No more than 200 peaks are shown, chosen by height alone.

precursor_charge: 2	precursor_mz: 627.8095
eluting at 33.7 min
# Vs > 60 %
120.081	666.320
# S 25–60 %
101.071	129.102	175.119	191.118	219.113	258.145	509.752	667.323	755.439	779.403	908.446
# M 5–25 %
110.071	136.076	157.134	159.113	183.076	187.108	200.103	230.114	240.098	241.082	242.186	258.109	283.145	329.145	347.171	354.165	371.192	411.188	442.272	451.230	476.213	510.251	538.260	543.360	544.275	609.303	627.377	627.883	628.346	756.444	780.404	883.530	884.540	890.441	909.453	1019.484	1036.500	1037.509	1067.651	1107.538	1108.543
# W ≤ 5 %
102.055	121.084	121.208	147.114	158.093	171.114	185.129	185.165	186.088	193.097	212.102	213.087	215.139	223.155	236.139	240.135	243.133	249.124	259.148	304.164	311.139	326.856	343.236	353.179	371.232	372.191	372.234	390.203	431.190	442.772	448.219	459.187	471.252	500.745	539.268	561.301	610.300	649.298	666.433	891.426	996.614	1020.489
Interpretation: FAQELGASFER - secure
Elemental formula: C56H83N15O18 | Error: +0.3 ppm | Intensity explained: 65% | Cleavages seen: 10 of 10 | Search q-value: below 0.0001 | Source protein: 2-oxoglutarate-dependent ethylene/succinate-forming enzyme (CCNA_00200, A0A0H3C4P2) | Precursor neutral mass: 1253.604 Da | Residues whose order the peaks leave open: none
What each peak is:
immonium Q	101.07
immonium E	102.06
immonium F	120.08
immonium F 13C	121.08
y1-NH3	158.09
int. LG	171.11
y1	175.12
a2	191.12
int. AQ	200.10
int. EL-CO	215.14
b2	219.11
int. QE-CO	230.11
int. QE-H2O	240.10
int. EL	243.13
int. QE	258.11
y2	304.16
int. AQE	329.15
b3	347.17
int. QEL-H2O	353.18
int. QEL	371.19
y7 2+	390.20
a4	448.22
y3	451.23
b4-NH3	459.19
b4	476.21
y9-H2O 2+	509.75
y9-H2O 2+ 13C	510.25
y4	538.26
y4 13C	539.27
y5	609.30
y6-NH3	649.30
y6	666.32
y6 13C	667.32
y7	779.40
y7 13C	780.40
y8-H2O	890.44
y8-NH3	891.43
y8	908.45
y8 13C	909.45
y9-NH3	1019.48
y9-NH3 13C	1020.49
y9	1036.50
y9 13C	1037.51
y10	1107.54
y10 13C	1108.54

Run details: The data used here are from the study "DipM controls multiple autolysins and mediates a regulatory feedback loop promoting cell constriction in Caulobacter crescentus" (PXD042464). The sample was obtained from Caulobacter vibrioides. Recorded for this sample: strain: NA1000 derivative; material: cells; extract: anti-FLAG co-immunoprecipitation after formaldehyde crosslinking. The protease used was trypsin. Instrument: Q Exactive Plus, HCD.